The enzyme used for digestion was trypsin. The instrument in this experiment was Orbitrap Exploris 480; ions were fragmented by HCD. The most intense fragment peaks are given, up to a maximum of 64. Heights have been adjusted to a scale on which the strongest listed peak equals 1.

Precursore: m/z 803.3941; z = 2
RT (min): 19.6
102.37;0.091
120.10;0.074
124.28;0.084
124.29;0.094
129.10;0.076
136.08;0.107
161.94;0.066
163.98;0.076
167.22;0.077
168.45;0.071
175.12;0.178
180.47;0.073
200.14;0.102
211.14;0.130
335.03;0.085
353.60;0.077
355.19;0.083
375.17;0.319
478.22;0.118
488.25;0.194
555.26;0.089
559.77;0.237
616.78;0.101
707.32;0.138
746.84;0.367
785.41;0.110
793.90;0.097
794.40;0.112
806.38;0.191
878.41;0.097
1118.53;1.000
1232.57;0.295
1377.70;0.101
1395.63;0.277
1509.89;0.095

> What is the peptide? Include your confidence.
IPYNPSQVNAMSER (prob. 0.99)

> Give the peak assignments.
175.12 y1
707.32 y6
806.38 y7
1118.53 y10
559.77 y10 2+
1232.57 y11
616.78 y11 2+
1395.63 y12
746.84 y13 2+
211.14 b2
488.25 b4
375.17 int. PYN
136.08 imm Y

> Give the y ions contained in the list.
y1, y6, y7, y10, y11, y12 and y13.

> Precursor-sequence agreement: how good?
Compared with the calculated m/z (803.3881), the error amounts to +7.4 ppm.